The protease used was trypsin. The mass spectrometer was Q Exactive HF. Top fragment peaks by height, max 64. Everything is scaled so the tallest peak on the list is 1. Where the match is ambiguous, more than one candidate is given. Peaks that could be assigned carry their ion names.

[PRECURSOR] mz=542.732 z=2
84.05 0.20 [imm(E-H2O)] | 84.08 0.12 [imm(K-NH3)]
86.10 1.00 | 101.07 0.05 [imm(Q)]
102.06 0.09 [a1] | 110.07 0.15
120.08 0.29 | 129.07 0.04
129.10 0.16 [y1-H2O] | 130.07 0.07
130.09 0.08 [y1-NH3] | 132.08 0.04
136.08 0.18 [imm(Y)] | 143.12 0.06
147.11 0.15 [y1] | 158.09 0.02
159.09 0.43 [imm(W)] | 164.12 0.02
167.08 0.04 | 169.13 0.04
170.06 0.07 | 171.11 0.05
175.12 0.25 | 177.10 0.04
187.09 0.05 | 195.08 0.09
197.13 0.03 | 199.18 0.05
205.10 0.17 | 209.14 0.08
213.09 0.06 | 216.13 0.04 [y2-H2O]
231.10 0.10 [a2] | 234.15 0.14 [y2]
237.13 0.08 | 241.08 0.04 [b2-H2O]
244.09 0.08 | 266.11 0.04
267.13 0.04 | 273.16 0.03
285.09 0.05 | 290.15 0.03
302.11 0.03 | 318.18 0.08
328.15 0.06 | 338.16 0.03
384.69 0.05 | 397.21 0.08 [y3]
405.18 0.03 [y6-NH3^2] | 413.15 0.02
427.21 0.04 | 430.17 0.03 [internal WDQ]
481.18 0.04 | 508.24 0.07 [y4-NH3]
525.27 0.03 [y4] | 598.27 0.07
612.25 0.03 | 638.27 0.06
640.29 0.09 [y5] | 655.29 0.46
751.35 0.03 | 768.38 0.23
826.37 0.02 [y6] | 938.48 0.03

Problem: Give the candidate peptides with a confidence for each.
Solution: EEWDQYSK (high)